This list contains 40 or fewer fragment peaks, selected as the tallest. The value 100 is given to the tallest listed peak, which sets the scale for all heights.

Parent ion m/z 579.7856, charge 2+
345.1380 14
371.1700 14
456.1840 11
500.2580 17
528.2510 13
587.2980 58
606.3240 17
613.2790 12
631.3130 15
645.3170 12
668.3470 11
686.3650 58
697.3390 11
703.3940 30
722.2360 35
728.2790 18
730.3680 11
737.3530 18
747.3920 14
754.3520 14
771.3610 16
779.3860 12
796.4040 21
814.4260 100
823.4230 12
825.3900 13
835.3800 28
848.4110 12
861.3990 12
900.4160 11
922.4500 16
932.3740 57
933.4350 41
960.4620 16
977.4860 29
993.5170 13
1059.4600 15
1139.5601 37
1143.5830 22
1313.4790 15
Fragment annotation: 345.1380 y2, 796.4040 b7-H2O, 814.4260 b7, 932.3740 y7, 977.4860 b8
Candidate: IIPDFDIYY, 0.99
Matched intensity: 24%
Backbone bonds with an ion: 3 of 8
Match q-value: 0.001
From protein: Plexin-A4 (PLXNA4, Q9HCM2)
Residues: 236-244
Organism: Homo sapiens
Neutral mass: 1157.557 Da
Order taken from the database: P3-I7

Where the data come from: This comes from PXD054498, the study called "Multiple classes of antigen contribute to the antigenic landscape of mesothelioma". The sample was obtained from Homo sapiens. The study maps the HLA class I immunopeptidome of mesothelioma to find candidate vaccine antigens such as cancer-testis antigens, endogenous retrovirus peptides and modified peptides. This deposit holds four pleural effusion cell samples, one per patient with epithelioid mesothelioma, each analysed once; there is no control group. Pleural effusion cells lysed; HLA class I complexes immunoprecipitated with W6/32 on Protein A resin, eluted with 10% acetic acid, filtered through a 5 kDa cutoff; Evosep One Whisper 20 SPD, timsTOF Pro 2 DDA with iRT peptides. Sample details: material: pleural effusion cells; clinical group: epithelioid malignant pleural mesothelioma; extract: HLA class I peptides (W6/32 immunoprecipitation). There was no protease digestion in this experiment. The instrument used was Bruker Daltonics timsTOF series.